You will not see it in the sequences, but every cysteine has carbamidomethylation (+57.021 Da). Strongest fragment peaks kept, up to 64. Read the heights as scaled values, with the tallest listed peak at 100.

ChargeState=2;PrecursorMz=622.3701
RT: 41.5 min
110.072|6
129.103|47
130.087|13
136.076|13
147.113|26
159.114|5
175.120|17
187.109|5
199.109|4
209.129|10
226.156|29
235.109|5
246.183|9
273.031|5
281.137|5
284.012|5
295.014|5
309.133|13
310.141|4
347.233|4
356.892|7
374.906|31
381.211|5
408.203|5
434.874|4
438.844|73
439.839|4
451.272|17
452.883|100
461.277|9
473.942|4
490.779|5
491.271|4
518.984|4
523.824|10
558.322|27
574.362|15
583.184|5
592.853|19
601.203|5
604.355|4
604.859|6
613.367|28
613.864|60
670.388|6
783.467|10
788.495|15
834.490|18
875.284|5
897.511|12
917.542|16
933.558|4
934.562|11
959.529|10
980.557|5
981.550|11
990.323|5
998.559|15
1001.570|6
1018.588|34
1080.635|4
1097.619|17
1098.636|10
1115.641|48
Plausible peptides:
- KPTETLLNTVK [0.99]
Formula: C55H98N14O18
Precursor mass error: +5.9 ppm
Intensity explained: 51%
Bond coverage: 9 of 10
Peak identities:
110.072|6 = ?
129.103|47 = y1-H2O
130.087|13 = y1-NH3
136.076|13 = ?
147.113|26 = y1
159.114|5 = ?
175.120|17 = ?
187.109|5 = ?
199.109|4 = int. PT
209.129|10 = b2-NH3
226.156|29 = b2
235.109|5 = ?
246.183|9 = y2
273.031|5 = ?
281.137|5 = ?
284.012|5 = ?
295.014|5 = ?
309.133|13 = ?
310.141|4 = ?
347.233|4 = y3
356.892|7 = ?
374.906|31 = ?
381.211|5 = ?
408.203|5 = ?
434.874|4 = ?
438.844|73 = ?
439.839|4 = ?
451.272|17 = ?
452.883|100 = ?
461.277|9 = y4
473.942|4 = ?
490.779|5 = b9-H2O++
491.271|4 = b9-NH3++
518.984|4 = ?
523.824|10 = ?
558.322|27 = y10++
574.362|15 = y5
583.184|5 = ?
592.853|19 = ?
601.203|5 = ?
604.355|4 = ?
604.859|6 = ?
613.367|28 = p-H2O++
613.864|60 = p-NH3++
670.388|6 = b6
783.467|10 = b7
788.495|15 = y7
834.490|18 = ?
875.284|5 = ?
897.511|12 = b8
917.542|16 = y8
933.558|4 = ?
934.562|11 = ?
959.529|10 = ?
980.557|5 = b9-H2O
981.550|11 = ?
990.323|5 = ?
998.559|15 = b9
1001.570|6 = y9-NH3
1018.588|34 = y9
1080.635|4 = ?
1097.619|17 = b10
1098.636|10 = ?
1115.641|48 = y10

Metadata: Sample organism: Homo sapiens. Spectra were acquired by HCD fragmentation.